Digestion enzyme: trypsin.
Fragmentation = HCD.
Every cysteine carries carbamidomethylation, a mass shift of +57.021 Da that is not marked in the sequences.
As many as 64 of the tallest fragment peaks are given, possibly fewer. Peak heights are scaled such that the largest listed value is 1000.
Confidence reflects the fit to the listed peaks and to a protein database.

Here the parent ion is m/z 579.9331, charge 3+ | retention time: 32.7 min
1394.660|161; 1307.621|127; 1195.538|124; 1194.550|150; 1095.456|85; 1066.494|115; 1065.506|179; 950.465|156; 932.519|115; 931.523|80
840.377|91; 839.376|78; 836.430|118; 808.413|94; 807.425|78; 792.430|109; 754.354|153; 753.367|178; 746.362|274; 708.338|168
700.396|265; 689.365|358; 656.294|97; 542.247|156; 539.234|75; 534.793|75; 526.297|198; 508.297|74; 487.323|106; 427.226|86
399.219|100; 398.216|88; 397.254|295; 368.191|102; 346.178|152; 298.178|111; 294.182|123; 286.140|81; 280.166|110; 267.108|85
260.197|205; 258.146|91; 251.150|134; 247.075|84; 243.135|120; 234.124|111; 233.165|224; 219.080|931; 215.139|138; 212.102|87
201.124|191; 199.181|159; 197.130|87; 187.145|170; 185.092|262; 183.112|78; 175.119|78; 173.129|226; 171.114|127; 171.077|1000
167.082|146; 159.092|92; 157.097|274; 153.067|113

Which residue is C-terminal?
K = lysine.

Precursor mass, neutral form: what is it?
It comes to 1736.777 Da, via (m/z − 1.00728) × 3.

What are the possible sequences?
DMPSLEDNFYEHLK
Estimated probability: 0.99

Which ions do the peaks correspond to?
219.080  a2
689.365  y5
397.254  y3
746.362  y12(2+)
260.197  y2
526.297  y4
1065.506  y8
1394.660  y11
950.465  y7
542.247  int PSLED
1194.550  y9
1307.621  y10
836.430  y6
298.178  int PSL
280.166  int PSL-H2O
247.075  b2
508.297  y4-H2O

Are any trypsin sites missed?
Zero.

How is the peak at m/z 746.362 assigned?
Ion: y12(2+). m/z: 746.362. Corresponds to the last 12 residues (PSLEDNFYEHLK), charge 2+.

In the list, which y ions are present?
y2, y3, y4, y5, y6, y7, y8, y9, y10, y11 and y12.

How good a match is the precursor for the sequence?
From the calculated m/z, 579.9311, an error of +3.4 ppm follows.